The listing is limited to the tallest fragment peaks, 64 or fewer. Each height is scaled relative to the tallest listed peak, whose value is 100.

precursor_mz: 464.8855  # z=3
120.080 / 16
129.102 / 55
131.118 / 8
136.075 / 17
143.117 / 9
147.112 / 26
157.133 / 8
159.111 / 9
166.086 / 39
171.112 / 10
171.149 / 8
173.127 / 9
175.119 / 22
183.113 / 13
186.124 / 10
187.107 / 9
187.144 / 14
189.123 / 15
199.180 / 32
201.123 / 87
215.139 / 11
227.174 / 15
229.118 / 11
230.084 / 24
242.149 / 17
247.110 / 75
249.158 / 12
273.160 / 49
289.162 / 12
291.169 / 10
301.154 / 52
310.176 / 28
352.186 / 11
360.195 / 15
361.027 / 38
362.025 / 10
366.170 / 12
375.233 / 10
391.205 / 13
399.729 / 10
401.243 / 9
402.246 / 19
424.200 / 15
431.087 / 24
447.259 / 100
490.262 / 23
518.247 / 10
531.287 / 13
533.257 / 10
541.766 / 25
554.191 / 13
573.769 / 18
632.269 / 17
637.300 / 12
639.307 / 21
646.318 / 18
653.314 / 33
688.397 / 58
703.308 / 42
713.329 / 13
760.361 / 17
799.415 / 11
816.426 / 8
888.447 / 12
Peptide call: DLEM[Oxidation]KNDELNR
Certainty: almost certain
Modifications: oxidation on M4
Error: -0.3 ppm
Share of listed intensity explained: 19%
Bond coverage: 10 of 10
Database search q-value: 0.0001
Measured neutral mass: 1391.635 Da
Order not shown by the fragments: none
Annotation: 175.119 -> y1; 201.123 -> a2; 229.118 -> b2; 289.162 -> y2; 402.246 -> y3; 518.247 -> y8^2+; 531.287 -> y4; 573.769 -> y9-H2O^2+; 639.307 -> y10^2+; 646.318 -> y5; 760.361 -> y6; 888.447 -> y7

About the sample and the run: Sample details: organism: Saccharomyces cerevisiae. Enzyme: trypsin. The fragmentation method was HCD.